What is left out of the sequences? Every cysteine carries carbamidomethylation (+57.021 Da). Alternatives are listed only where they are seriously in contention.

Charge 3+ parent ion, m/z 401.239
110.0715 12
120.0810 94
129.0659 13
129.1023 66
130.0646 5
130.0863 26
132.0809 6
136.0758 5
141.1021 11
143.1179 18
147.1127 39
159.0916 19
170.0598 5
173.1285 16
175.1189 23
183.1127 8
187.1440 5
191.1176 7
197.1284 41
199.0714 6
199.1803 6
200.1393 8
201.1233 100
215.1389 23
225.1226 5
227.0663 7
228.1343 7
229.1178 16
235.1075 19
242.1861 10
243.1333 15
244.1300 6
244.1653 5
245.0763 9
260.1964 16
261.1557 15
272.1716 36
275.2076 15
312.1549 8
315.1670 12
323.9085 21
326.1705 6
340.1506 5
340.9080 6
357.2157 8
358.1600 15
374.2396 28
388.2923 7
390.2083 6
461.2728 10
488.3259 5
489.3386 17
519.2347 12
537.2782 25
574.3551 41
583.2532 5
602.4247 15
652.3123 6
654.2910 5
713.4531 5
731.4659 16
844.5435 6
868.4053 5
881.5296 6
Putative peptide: IEDLELTLKK (0.99)
Elemental formula: C54H96N12O18 | Explained intensity: 26% | Cleavages seen: 8 of 9 | Source protein: Transient receptor potential cation channel protein painless (LOC118267414, A0A9R0D1Z4) | Protein positions: 928-937 | Stretches of unproven order: I1-E2
Ions assigned: 147.11: y1; 275.21: y2; 388.29: y3; 489.34: y4; 602.42: y5; 731.47: y6; 844.54: y7; 243.13: b2; 358.16: b3; 129.10: y1-H2O; 130.09: y1-NH3; 713.45: y6-H2O; 225.12: b2-H2O; 340.15: b3-H2O; 215.14: a2

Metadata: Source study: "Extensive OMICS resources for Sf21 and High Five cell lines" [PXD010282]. Organisms in this study: Spodoptera frugiperda and Trichoplusia ni. The sample: strain: Sf21; material: cells; extract: tryptic peptides, high pH reversed-phase prefractionated; method: MaxQuant Andromeda peak list, HCD FTMS. Digestion: trypsin. Fragment peaks have been charge-reduced to 1+ wherever their charge could be determined.